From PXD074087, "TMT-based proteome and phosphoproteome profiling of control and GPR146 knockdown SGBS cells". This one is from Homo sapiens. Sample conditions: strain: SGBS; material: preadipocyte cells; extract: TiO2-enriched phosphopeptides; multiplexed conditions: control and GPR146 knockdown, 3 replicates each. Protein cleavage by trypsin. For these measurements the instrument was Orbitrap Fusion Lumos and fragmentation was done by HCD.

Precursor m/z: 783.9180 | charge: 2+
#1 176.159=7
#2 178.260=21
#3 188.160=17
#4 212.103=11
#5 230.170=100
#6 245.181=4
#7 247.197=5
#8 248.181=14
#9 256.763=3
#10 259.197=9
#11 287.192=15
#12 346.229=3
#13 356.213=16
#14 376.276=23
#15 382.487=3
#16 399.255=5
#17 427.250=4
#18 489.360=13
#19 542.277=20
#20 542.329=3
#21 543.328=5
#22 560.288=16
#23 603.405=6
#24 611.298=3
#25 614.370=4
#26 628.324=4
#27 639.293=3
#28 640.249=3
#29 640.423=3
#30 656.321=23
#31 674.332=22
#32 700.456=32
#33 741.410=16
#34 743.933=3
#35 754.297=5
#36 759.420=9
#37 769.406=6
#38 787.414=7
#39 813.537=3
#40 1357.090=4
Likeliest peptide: (tmt)-GS(ph)ADNIPNLK(tmt)
Estimated confidence: 0.99
Chemical formula: C59[13C]8H114N15[15N]2O23P
Explained intensity: 59%
Bond coverage: 7 of 9
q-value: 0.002
Neutral mass: 1565.821 Da
Cleavage: one end was not made by the enzyme
Stretches of unproven order: S2-D4
Fragment ions: [(376.276, "y1"), (489.360, "y2"), (603.405, "y3"), (700.456, "y4"), (813.537, "y5"), (287.192, "b1"), (640.249, "b4"), (754.297, "b5"), (356.213, "b2-H3PO4"), (427.250, "b3-H3PO4"), (542.277, "b4-H3PO4"), (656.321, "b5-H3PO4"), (769.406, "b6-H3PO4"), (259.197, "a1"), (230.170, "tag ion")]